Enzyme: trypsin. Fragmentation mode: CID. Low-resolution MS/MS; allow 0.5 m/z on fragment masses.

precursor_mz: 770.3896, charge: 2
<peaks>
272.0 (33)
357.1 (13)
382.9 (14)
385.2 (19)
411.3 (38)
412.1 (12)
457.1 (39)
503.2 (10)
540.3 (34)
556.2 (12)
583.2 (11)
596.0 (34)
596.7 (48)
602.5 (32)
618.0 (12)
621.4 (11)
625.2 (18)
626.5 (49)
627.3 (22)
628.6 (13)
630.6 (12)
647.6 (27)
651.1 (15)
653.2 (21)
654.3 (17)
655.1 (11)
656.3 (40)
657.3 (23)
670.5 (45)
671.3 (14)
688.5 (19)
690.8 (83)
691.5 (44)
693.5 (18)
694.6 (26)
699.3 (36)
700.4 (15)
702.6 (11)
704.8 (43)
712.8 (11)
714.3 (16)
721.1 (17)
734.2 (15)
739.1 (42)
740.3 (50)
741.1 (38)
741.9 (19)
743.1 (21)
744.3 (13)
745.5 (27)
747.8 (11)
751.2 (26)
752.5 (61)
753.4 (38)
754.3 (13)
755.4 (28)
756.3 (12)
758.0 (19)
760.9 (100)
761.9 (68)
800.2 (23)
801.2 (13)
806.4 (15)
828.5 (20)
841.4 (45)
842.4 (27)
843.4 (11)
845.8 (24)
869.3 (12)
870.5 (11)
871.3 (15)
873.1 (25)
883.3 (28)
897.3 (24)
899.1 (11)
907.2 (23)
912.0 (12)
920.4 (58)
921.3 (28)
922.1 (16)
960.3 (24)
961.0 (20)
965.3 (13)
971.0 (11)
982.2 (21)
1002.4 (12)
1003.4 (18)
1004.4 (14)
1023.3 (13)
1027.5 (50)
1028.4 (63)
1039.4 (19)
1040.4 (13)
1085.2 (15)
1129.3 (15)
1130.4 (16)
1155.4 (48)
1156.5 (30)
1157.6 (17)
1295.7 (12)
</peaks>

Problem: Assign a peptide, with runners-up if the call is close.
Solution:
1. AEAIQWTSLEYTK: 99%

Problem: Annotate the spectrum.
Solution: 411.3 y(3), 540.3 y(4), 653.2 y(5), 740.3 y(6), 841.4 y(7), 1027.5 y(8), 1155.4 y(9), 670.5 y(11)^2, 272.0 b(3), 385.2 b(4), 699.3 b(6), 800.2 b(7), 869.3 b(8)-H2O, 412.1 y(3) isotope, 700.4 b(6) isotope, 801.2 b(7) isotope, 842.4 y(7) isotope, 1156.5 y(9) isotope

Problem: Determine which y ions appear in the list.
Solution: y3, y4, y5, y6, y7, y8, y9 and y11.

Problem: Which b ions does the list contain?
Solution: b3, b4, b6 and b7.